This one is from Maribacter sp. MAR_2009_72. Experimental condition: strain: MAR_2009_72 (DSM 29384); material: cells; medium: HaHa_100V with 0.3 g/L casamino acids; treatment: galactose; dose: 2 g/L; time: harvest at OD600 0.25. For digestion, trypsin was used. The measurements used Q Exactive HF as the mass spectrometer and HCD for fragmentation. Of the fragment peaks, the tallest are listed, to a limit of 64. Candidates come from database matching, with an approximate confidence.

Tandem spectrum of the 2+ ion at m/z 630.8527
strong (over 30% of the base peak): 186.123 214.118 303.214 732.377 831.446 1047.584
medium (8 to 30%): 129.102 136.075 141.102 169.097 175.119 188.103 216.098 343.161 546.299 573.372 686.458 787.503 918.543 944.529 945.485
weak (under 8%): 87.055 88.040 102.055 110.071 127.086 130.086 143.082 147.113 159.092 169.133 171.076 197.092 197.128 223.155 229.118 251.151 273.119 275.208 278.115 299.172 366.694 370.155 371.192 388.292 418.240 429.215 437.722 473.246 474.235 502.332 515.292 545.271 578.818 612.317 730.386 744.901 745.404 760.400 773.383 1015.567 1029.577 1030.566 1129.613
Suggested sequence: NVEMTIANIKK (prob. 99%)
Mods: none | Calculated mass: 1259.6908 Da | Precursor error: +0.1 ppm | Cleavages seen: 9 of 10 | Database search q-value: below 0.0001 | Measured neutral mass: 1259.691 Da
Ion assignments: 186.12 is a(2), 1047.58 is y(9), 214.12 is b(2), 129.10 is y(1)-18, 787.50 is y(7), 918.54 is y(8), 343.16 is b(3), 573.37 is y(5), 686.46 is y(6), 87.06 is a(1), 147.11 is y(1), 275.21 is y(2), 1029.58 is y(9)-18, 515.29 is y(9)-18^2, 102.06 is imm. E, 299.17 is int. IAN, 502.33 is y(4), 130.09 is y(1)-17, 197.09 is b(2)-17, 229.12 is int. VE, 1030.57 is y(9)-17, 388.29 is y(3)